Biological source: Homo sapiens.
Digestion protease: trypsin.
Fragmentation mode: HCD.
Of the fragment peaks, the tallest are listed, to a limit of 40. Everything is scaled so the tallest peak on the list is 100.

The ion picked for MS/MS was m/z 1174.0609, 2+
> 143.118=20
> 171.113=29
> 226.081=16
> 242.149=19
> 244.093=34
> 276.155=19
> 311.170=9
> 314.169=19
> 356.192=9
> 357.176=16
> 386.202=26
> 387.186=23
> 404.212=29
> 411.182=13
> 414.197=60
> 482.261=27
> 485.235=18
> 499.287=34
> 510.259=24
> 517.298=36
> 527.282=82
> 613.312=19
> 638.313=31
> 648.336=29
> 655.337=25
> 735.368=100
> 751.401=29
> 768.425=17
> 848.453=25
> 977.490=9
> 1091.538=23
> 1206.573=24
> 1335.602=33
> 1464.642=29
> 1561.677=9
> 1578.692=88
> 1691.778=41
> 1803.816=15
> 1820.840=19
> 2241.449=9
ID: AVENIQINEEDNEISMLQEK with an M+1 precursor (0.90)
Mods: none | Intensity explained: 89% | Residues whose order the peaks leave open: A1-V2, E3-N4, E19-K20
Peaks accounted for:
- 143.118: a2
- 171.113: b2
- 226.081: int. EN-H2O
- 242.149: int. IQ
- 244.093: int. EN
- 276.155: y2
- 356.192: int. NIQ
- 357.176: int. ENI
- 386.202: y3-H2O
- 387.186: y3-NH3
- 404.212: y3
- 414.197: b4
- 485.235: int. ENIQ
- 499.287: y4-H2O
- 510.259: b5-NH3
- 517.298: y4
- 527.282: b5
- 638.313: b6-NH3
- 648.336: y5
- 655.337: b6
- 735.368: y6
- 751.401: b7-NH3
- 768.425: b7
- 848.453: y7
- 977.490: y8
- 1091.538: y9
- 1206.573: y10
- 1335.602: y11
- 1464.642: y12
- 1561.677: y13-NH3
- 1578.692: y13
- 1691.778: y14